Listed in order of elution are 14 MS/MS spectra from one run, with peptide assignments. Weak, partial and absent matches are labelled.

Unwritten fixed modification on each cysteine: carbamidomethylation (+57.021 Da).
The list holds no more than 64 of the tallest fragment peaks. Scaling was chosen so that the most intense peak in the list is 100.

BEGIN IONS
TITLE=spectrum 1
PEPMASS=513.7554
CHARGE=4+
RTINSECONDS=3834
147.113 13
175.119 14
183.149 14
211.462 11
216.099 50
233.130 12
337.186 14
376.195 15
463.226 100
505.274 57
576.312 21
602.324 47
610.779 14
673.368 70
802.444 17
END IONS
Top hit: TNYGQSAIHHQAAPISSNR
ID confidence: fairly confident, 90%
Explained intensity: 63% | Measured neutral mass: 2050.992 Da
Labelled peaks:
- y4, 463.23
- y6, 673.37
- b2, 216.10
- y5, 576.31
- y3, 376.20
- y6^2+, 337.19
- y1, 175.12
- b11-NH3^2+, 610.78

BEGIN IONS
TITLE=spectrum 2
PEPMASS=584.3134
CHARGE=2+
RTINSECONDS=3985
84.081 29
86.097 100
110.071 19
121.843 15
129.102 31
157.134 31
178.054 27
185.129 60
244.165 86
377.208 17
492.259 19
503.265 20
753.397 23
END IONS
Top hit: LATEHIVCPK
ID confidence: fairly confident, 90%
Explained intensity: 82% | Measured neutral mass: 1166.612 Da
Labelled peaks:
- imm L/I, 86.10
- y2, 244.17
- b2, 185.13
- a2, 157.13
- y1-H2O, 129.10
- imm K-NH3, 84.08
- y4, 503.27
- imm H, 110.07
- y6^2+, 377.21

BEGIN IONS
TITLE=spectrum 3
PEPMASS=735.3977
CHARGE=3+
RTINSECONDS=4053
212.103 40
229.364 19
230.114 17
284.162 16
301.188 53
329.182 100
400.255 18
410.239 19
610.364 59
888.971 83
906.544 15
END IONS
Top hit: GTAVVPAAGASQGGSSPAKPAAPVR
ID confidence: tentative, 60%
Measured neutral mass: 2203.171 Da
Labelled peaks:
- b4, 329.18
- y20^2+, 888.97
- y6, 610.36
- a4, 301.19
- b3-H2O, 212.10
- b5-H2O, 410.24
- b3, 230.11
- y9, 906.54

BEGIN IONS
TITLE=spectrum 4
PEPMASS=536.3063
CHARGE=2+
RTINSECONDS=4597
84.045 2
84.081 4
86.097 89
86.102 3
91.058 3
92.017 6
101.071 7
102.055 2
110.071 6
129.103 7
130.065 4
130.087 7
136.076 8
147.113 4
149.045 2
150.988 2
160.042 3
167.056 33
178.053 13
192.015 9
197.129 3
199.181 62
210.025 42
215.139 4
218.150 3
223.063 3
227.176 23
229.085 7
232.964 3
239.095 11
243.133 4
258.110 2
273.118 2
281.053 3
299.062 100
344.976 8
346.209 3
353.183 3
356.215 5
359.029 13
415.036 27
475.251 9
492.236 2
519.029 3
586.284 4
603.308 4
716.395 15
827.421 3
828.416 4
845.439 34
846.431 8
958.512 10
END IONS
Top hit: LLELQEQAK
ID confidence: confident, 99%
Explained intensity: 48% | Measured neutral mass: 1070.598 Da
Labelled peaks:
- imm L/I, 86.10
- a2, 199.18
- y7, 845.44
- b2, 227.18
- y6, 716.40
- y8, 958.51
- y4, 475.25
- y1-H2O, 129.10
- imm Q, 101.07
- y1-NH3, 130.09
- b3, 356.22
- y7-NH3, 828.42
- internal LE, 243.13
- y5, 603.31
- y1, 147.11
- imm K-NH3, 84.08
- y5-NH3, 586.28
- internal LE-CO, 215.14
- y3, 346.21
- y7-H2O, 827.42
- y2, 218.15
- internal QE, 258.11
- imm E-H2O, 84.05
- imm E, 102.06

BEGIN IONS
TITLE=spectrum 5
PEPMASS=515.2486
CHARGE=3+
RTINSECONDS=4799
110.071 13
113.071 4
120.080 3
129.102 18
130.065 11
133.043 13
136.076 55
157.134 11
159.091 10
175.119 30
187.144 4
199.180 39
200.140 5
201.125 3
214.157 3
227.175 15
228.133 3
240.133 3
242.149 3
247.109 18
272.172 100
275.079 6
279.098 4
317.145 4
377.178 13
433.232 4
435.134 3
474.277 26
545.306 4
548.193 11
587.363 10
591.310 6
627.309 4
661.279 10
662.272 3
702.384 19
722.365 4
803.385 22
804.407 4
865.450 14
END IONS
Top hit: QYCNIYDIGNKR
ID confidence: fairly confident, 90%
Explained intensity: 37% | Measured neutral mass: 1542.724 Da
Labelled peaks:
- imm Y, 136.08
- y1, 175.12
- y4, 474.28
- y6, 702.38
- y7, 865.45
- imm C(cam), 133.04
- b4-H2O, 548.19
- y5, 587.36
- b5-H2O, 661.28
- y7^2+, 433.23
- b3-NH3, 435.13

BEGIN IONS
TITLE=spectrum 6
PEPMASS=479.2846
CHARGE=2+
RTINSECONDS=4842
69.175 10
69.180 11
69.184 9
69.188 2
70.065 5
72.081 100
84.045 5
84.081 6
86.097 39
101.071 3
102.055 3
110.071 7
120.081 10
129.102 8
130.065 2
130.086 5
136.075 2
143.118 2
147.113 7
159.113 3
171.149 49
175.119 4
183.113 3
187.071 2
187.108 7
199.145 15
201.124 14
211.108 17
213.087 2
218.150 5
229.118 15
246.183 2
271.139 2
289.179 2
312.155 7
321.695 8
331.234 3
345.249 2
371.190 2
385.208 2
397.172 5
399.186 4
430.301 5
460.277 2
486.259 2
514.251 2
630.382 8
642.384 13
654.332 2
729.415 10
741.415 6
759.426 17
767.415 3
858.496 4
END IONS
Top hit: VVEGLDVVK
ID confidence: confident, 99%
Explained intensity: 68% | Measured neutral mass: 956.555 Da
Labelled peaks:
- imm V, 72.08
- a2, 171.15
- imm L/I, 86.10
- internal VE-H2O, 211.11
- y7, 759.43
- internal VE, 229.12
- b2, 199.15
- internal VE-CO, 201.12
- y1-H2O, 129.10
- y6, 630.38
- y1, 147.11
- imm K-NH3, 84.08
- y7-H2O, 741.42
- imm E-H2O, 84.05
- y1-NH3, 130.09
- y8, 858.50
- imm E, 102.06
- internal EG, 187.07
- y2, 246.18
- b4, 385.21
- y3, 345.25
- y4, 460.28

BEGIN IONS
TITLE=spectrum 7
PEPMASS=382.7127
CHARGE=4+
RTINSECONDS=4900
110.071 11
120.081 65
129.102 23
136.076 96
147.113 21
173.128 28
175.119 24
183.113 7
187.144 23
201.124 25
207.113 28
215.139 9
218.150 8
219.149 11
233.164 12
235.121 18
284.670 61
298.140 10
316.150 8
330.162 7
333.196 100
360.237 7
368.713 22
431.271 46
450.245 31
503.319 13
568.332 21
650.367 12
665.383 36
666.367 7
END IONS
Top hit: VTLDSLYAPHAGKR
ID confidence: confident, 99%
Explained intensity: 74% | Measured neutral mass: 1526.822 Da
Labelled peaks:
- y6^2+, 333.20
- imm Y, 136.08
- y5^2+, 284.67
- y4, 431.27
- y6, 665.38
- y8^2+, 450.25
- a2, 173.13
- b2, 201.12
- y1, 175.12
- internal TL-CO, 187.14
- y7^2+, 368.71
- y5, 568.33
- internal PH, 235.12
- imm H, 110.07
- internal LDS-H2O, 298.14
- internal TL, 215.14
- internal LDS, 316.15
- b2-H2O, 183.11
- y3, 360.24

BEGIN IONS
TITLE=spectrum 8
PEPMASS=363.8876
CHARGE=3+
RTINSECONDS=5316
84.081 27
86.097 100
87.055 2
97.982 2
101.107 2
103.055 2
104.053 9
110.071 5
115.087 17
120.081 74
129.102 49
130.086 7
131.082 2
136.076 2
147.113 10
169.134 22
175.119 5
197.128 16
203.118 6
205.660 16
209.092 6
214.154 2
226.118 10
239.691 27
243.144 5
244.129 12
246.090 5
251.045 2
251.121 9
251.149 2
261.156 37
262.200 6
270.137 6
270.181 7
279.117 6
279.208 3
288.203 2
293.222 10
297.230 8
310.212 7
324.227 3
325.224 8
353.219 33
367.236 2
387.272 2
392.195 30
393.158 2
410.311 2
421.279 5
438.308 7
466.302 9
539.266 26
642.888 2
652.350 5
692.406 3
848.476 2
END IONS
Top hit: IKPVLFMNK
ID confidence: confident, 99%
Explained intensity: 72% | Measured neutral mass: 1088.641 Da
Labelled peaks:
- imm L/I, 86.10
- imm F, 120.08
- y1-H2O, 129.10
- y2, 261.16
- y3, 392.20
- imm K-NH3, 84.08
- y4, 539.27
- internal PV-CO, 169.13
- internal PV, 197.13
- y2-NH3, 244.13
- y1, 147.11
- internal FM-CO, 251.12
- imm M, 104.05
- internal KPV, 325.22
- b4, 438.31
- internal PVL, 310.21
- y1-NH3, 130.09
- internal FM, 279.12
- y4^2+, 270.14
- b4-NH3, 421.28
- internal MN, 246.09
- y5, 652.35
- y2-H2O, 243.14
- internal FMN, 393.16
- imm N, 87.06
- a4, 410.31
- y7, 848.48
- imm K, 101.11
- y2^2+, 131.08

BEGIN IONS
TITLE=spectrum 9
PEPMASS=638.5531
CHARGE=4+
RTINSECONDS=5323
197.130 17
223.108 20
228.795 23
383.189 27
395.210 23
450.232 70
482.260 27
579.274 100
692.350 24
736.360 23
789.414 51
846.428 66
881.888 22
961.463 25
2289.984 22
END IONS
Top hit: KSPSHLDYPVSESYDGPLESTSR
ID confidence: fairly confident, 90%
Explained intensity: 79% | Measured neutral mass: 2550.183 Da
Labelled peaks:
- y5, 579.27
- y4, 450.23
- y8, 846.43
- y7, 789.41
- b4-NH3, 383.19
- y9, 961.46
- y6, 692.35
- y7^2+, 395.21
- b16^2+, 881.89
- internal PV, 197.13

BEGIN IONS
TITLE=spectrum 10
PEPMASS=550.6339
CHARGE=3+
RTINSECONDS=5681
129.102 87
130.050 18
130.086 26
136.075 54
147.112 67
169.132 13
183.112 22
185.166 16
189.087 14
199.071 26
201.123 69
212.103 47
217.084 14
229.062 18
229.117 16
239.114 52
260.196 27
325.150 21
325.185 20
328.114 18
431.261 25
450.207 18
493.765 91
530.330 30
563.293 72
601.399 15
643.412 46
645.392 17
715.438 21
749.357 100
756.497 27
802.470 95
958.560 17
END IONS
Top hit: THPNIEGVSNLEVIK
ID confidence: confident, 99%
Explained intensity: 61% | Measured neutral mass: 1648.880 Da
Labelled peaks:
- b7, 749.36
- y7, 802.47
- y1-H2O, 129.10
- b5, 563.29
- internal EV-CO, 201.12
- y1, 147.11
- b2, 239.11
- internal PN, 212.10
- y2, 260.20
- y1-NH3, 130.09
- y6, 715.44
- internal PNI, 325.19
- b4, 450.21
- y9, 958.56
- internal EV, 229.12
- y5, 601.40

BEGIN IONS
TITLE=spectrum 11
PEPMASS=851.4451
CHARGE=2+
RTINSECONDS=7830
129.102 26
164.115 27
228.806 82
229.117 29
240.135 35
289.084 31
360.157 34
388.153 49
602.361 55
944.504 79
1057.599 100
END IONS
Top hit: [Acetyl]-MDVEKLNLDNIISR
ID confidence: fairly confident, 90%
Explained intensity: 55% | Measured neutral mass: 1700.876 Da
Labelled peaks:
- y9, 1057.60
- y5, 602.36
- b3, 388.15
- a3, 360.16
- b2, 289.08
- internal VE, 229.12

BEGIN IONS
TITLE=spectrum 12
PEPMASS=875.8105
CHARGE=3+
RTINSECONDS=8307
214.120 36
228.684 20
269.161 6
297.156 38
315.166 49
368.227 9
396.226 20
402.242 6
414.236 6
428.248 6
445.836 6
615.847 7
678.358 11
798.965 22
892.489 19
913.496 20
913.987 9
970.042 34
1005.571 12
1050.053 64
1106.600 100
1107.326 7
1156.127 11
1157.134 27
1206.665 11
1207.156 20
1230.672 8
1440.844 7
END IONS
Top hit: VNTVLCLNDRPLPQLTIFEQVR
ID confidence: confident, 99%
Explained intensity: 83% | Measured neutral mass: 2624.410 Da
Labelled peaks:
- y18^2+, 1106.60
- y17^2+, 1050.05
- b3, 315.17
- b3-H2O, 297.16
- b2, 214.12
- y16^2+, 970.04
- y13^2+, 798.97
- y6^2+, 396.23
- y15^2+, 913.50
- y7, 892.49
- y8, 1005.57
- y20^2+, 1206.67
- y19^2+, 1156.13
- y5, 678.36
- y10, 1230.67
- y10^2+, 615.85
- y12, 1440.84
- y3, 402.24
- b4, 414.24
- internal NTVL, 428.25

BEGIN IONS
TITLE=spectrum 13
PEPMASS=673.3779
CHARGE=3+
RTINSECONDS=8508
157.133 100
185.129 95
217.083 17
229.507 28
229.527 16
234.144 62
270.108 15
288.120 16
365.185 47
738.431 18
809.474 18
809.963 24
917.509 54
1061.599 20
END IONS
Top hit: LATDAASTILKVDQIIMSK
ID confidence: fairly confident, 90%
Explained intensity: 87% | Measured neutral mass: 2017.112 Da
Labelled peaks:
- a2, 157.13
- b2, 185.13
- y2, 234.14
- y17^2+, 917.51
- y3, 365.19
- y9, 1061.60
- y13^2+, 738.43
- y15^2+, 809.47
- internal TD, 217.08
- internal ATD, 288.12
- internal ATD-H2O, 270.11

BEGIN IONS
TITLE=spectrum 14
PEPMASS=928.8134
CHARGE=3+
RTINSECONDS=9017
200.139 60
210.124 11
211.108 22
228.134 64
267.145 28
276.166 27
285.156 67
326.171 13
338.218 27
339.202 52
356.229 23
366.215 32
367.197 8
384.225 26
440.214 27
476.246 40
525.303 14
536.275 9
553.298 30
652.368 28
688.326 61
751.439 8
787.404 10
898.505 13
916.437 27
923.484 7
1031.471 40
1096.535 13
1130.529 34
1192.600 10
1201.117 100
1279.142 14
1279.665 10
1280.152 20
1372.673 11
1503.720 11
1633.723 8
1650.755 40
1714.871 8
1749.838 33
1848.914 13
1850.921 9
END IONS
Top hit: QVGVPLDNIVVFMNKVDEVPDAETR
ID confidence: confident, 99%
Explained intensity: 79% | Measured neutral mass: 2783.418 Da
Labelled peaks:
- y21^2+, 1201.12
- b3, 285.16
- b2, 228.13
- y6, 688.33
- a2, 200.14
- y4, 476.25
- y9, 1031.47
- y10, 1130.53
- y15, 1749.84
- b4-H2O, 366.22
- internal PLDNI, 553.30
- internal PLDNIV, 652.37
- b3-H2O, 267.15
- internal PLDN, 440.21
- y2, 276.17
- y8, 916.44
- b4, 384.23
- a4, 356.23
- b2-NH3, 211.11
- y23^2+, 1279.14
- y16, 1848.91
- internal PLD, 326.17
- y13, 1503.72
- y12, 1372.67
- b2-H2O, 210.12
- y21-NH3^2+, 1192.60
- y7, 787.40
- b4-NH3, 367.20

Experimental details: The sample derives from Caenorhabditis elegans. The study asks how C. elegans encodes a learned salt concentration, and seeks neuronal targets of the kinase PKC-1. Neuron-specific proteins were biotinylated by pan-neuronal TurboID and enriched with streptavidin. Total and phosphopeptide profiles were then compared between pkc-1 loss-of-function mutants and worms expressing gain-of-function pkc-1 pan-neuronally, in triplicate. Sample details: material: whole animals, neuronal proteins labelled by TurboID; genotype: pkc-1(nj3) loss of function; pan-neuronal TurboID; time: young adult; extract: streptavidin-enriched proteins, total peptides. Enzyme: trypsin. The instrument in this experiment was Q Exactive HF; ions were fragmented by HCD.